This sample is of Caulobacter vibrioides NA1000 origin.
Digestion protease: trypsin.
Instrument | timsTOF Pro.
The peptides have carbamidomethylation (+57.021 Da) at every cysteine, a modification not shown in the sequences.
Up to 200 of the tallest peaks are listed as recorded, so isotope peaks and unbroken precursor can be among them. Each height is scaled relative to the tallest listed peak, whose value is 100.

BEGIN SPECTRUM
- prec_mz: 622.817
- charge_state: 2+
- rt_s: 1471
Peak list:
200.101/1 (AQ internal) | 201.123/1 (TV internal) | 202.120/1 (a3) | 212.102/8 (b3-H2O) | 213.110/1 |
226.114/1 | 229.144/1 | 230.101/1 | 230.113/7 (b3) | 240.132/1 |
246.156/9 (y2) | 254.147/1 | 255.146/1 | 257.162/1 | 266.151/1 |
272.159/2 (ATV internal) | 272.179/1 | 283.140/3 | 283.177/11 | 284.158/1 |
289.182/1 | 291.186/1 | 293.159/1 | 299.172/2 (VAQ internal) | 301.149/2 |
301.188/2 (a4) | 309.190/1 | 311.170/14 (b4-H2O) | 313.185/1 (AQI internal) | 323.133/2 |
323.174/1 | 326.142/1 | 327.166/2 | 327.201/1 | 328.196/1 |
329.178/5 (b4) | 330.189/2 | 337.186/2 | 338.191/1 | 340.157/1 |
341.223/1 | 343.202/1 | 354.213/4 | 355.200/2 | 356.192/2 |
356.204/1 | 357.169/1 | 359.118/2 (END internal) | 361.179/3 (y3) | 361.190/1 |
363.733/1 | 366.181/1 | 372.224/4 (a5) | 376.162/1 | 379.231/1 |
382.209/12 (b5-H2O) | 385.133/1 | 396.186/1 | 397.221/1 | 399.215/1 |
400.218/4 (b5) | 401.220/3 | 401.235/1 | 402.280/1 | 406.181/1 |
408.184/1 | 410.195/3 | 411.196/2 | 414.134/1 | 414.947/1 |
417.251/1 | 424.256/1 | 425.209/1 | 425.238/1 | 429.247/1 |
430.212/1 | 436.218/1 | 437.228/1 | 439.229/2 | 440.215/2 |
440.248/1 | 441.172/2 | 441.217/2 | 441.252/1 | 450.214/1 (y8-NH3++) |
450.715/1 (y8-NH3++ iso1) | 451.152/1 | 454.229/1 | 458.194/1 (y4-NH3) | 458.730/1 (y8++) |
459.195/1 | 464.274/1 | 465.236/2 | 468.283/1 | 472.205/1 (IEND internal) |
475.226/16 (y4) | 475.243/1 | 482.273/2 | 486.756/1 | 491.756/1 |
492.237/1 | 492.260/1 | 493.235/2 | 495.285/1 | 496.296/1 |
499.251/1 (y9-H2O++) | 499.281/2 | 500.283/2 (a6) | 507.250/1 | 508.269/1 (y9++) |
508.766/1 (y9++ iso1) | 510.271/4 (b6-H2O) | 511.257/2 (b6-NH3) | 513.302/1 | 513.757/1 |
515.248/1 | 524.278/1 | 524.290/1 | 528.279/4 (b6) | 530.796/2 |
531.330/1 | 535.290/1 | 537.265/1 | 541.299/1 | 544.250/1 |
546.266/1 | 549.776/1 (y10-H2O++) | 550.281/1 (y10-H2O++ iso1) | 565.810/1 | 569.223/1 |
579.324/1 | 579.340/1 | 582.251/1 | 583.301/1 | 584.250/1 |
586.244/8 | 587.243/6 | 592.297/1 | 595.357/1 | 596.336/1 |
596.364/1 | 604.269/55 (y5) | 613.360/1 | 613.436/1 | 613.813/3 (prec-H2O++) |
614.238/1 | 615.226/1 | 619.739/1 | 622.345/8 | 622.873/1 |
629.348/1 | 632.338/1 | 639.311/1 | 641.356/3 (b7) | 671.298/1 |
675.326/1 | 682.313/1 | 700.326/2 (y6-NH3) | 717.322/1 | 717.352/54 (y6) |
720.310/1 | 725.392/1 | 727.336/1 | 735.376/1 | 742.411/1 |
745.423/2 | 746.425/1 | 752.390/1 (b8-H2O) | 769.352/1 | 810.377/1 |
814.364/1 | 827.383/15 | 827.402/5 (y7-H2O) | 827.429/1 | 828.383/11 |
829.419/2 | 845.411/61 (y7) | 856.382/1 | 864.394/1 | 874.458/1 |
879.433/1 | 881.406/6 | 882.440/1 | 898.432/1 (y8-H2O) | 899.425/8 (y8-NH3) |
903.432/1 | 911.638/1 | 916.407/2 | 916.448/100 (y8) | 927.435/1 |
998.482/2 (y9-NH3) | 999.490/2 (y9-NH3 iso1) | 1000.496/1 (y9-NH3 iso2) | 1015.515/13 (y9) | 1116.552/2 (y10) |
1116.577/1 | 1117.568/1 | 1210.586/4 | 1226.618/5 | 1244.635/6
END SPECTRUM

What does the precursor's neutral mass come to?
Using (m/z − 1.00728) × 2, the mass is 1243.619 Da.

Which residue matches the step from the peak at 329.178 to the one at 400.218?
Gap 71.040: alanine (A), residue mass 71.037.

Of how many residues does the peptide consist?
It contains 12 residues.

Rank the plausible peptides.
GATVAQIENDAR (confidence 99%)

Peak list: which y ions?
y2, y3, y4, y5, y6, y7, y8, y9 and y10.

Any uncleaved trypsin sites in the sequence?
Zero missed sites.

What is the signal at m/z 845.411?
That peak, m/z 845.411, is y7: the last 7 residues (QIENDAR), charge 1+.

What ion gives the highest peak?
For m/z 916.448, the assignment is y8: the last 8 residues (AQIENDAR), charge 1+.